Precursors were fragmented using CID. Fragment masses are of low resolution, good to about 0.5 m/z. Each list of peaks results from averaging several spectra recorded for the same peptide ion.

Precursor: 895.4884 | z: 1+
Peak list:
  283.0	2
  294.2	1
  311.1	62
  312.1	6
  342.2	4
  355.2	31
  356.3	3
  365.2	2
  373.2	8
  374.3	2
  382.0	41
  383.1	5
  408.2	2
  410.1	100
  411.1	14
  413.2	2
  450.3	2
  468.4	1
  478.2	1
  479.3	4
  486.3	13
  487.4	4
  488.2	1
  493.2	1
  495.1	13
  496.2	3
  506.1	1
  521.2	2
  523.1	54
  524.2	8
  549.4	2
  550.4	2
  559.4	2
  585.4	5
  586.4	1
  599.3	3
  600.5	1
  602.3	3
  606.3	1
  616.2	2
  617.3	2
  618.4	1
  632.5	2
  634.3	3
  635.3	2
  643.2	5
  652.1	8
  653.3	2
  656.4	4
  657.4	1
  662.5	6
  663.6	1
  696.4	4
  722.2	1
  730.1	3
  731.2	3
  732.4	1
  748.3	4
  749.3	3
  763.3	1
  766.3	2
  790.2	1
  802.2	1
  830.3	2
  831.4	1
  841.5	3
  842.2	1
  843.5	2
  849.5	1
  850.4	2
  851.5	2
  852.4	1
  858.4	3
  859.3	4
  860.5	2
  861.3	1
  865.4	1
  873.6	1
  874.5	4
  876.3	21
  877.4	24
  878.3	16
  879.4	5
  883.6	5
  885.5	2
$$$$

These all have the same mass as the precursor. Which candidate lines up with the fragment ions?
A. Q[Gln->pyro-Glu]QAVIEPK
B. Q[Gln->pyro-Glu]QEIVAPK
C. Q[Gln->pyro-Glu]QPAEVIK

A
How many b and y ions does each candidate match? 9 for A, 3 for B and 5 for C.

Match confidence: firm, 99%
Peak identities: 311.1 = b3 | 355.2 = y3-H2O | 356.3 = y3-H2O isotope | 410.1 = b4 | 411.1 = b4 isotope | 486.3 = y4 | 487.4 = y4 isotope | 523.1 = b5 | 524.2 = b5 isotope | 877.4 = precursor-H2O